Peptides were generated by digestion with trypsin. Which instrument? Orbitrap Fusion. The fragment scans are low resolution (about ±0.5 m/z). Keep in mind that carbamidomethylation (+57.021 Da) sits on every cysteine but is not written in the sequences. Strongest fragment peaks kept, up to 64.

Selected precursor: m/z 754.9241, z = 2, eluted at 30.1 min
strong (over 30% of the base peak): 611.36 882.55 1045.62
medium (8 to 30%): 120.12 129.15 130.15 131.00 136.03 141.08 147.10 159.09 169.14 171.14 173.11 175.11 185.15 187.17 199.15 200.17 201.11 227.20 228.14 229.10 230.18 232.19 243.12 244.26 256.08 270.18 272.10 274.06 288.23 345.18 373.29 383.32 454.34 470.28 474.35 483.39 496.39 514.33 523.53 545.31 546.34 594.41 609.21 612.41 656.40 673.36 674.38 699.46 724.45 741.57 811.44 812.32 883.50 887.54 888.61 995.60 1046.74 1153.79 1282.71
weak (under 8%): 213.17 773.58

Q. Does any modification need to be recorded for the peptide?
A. No, none to report.

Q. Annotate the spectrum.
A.
175.11 → y1
232.19 → y2
611.36 → y6
724.45 → y7
811.44 → y8
882.55 → y9
1153.79 → y12
1282.71 → y13
227.20 → b2
199.15 → a2
496.39 → b5-H2O or y5-H2O
514.33 → y5 or b5
995.60 → y10 or b10
612.41 → y6 M+1
812.32 → y8 M+1
883.50 → y9 M+1

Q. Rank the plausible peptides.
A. LIEGTLASIPPQGGR - secure